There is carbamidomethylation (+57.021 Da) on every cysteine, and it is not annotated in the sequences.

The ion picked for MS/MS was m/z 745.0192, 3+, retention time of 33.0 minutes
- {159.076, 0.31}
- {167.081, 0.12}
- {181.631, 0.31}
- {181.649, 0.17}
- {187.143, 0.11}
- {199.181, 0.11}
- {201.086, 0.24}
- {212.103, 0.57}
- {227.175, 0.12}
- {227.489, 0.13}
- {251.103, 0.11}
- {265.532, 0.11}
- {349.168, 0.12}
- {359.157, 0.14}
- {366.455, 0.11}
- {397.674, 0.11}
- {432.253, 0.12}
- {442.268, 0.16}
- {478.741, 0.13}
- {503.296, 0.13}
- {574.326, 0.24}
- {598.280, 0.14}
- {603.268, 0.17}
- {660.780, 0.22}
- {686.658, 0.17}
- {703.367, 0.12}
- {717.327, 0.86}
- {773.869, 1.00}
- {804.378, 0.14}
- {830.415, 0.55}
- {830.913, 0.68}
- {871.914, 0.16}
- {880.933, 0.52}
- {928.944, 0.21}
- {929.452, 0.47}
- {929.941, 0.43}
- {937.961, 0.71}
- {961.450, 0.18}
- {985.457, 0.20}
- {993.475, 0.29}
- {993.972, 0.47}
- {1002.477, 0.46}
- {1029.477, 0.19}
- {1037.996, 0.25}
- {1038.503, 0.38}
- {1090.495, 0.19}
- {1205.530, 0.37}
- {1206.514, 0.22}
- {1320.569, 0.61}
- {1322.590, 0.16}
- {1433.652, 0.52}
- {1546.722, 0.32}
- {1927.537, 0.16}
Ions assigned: 159.076: b2 | 199.181: internal-LL-CO | 201.086: internal-AE | 212.103: b3-H2O | 227.175: internal-LL | 359.157: b4 | 432.253: y3 | 442.268: internal-NTLL | 503.296: y4 | 574.326: y5 | 603.268: y10 2+ | 660.780: y11 2+ | 703.367: y6 | 717.327: y12 2+ | 773.869: y13 2+ | 830.415: y14 2+ | 830.913: y14 2+ iso1 | 871.914: y15-H2O 2+ | 880.933: y15 2+ | 928.944: y16-H2O 2+ | 929.452: y16-NH3 2+ | 937.961: y16 2+ | 961.450: y8 | 993.475: y17-H2O 2+ | 993.972: y17-NH3 2+ | 1002.477: y17 2+ | 1029.477: y18-NH3 2+ | 1037.996: y18 2+ | 1038.503: y18 2+ iso1 | 1090.495: y9 | 1205.530: y10 | 1320.569: y11 | 1433.652: y12 | 1546.722: y13
Suggested sequence: ASAENTLLLDDEEEEAAREK (confidence 0.99)
Bond coverage: 15 of 19 | Taxon: Saccharomyces cerevisiae | Precursor neutral mass: 2232.036 Da | Residues the ladder does not order: A1-S2, R18-K20

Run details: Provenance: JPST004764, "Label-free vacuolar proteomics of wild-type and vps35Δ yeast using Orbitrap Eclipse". The specimen is from Saccharomyces cerevisiae. Sample conditions: strain: BY4741; material: isolated vacuoles; genotype: vps35 deletion; time: stationary phase. Digested with trypsin. Setup: Orbitrap Eclipse, HCD.